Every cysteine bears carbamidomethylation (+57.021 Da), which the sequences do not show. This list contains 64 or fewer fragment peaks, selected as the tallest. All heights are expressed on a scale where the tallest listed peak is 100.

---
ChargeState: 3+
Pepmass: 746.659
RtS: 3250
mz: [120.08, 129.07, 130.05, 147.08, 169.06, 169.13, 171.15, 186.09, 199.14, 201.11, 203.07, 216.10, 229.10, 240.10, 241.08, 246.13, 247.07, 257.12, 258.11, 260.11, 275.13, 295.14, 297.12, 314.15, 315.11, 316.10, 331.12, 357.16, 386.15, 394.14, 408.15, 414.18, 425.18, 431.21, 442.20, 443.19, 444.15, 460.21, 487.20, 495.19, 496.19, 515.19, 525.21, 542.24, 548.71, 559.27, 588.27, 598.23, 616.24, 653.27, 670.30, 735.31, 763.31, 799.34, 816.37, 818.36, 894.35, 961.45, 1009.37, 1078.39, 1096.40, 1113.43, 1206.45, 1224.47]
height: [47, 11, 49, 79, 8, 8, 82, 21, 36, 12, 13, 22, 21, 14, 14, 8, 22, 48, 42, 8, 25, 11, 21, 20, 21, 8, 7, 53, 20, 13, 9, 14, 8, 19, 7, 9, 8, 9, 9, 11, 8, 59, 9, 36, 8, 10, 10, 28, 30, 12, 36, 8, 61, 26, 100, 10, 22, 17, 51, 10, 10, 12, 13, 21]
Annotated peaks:
m/z 147.08: y1+
m/z 275.13: y2+
m/z 460.21: y4+
m/z 588.27: y5+
m/z 816.37: y7+
m/z 199.14: b2+
m/z 961.45: b9+
m/z 129.07: y1-H2O+
m/z 130.05: y1-NH3+
m/z 257.12: y2-H2O+
m/z 258.11: y2-NH3+
m/z 442.20: y4-H2O+
m/z 443.19: y4-NH3+
m/z 799.34: y7-NH3+
m/z 171.15: a2+
m/z 314.15: int(QGQ)
m/z 315.11: int(PGC)
m/z 331.12: int(DSQ)
m/z 357.16: int(QPM)
m/z 386.15: int(PGCA)
m/z 394.14: int(FMD)
m/z 414.18: int(VPGC)
m/z 495.19: int(TFMD)
m/z 515.19: int(PGCAE)
m/z 542.24: int(PMQGQ)
m/z 616.24: int(PGCAET)
m/z 670.30: int(PMQGQQ)
m/z 120.08: imm. F
Hits:
1. VVPGCAETFMDSQPMQGQQQ - probable, 90%
PTMs: only the fixed ones
Chemical formula: C92H144N26O33S3
Explained intensity: 62%
Bonds covered: 7 of 19
Termini: one end was not made by the enzyme
Residues whose order the peaks leave open: P3-F9, M10-Q13, P14-M15, G17-Q18

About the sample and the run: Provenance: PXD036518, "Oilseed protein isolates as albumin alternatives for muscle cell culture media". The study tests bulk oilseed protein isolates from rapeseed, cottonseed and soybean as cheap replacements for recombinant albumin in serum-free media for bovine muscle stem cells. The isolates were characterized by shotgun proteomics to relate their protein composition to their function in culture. Recorded for this sample: organism: Brassica napus; material: rapeseed protein isolate; extract: alkaline extraction, acid precipitation, soluble at pH 7.2, ultrafiltration 3 kDa. The digestion used trypsin. Spectra from Orbitrap Exploris 480, fragmentation method HCD.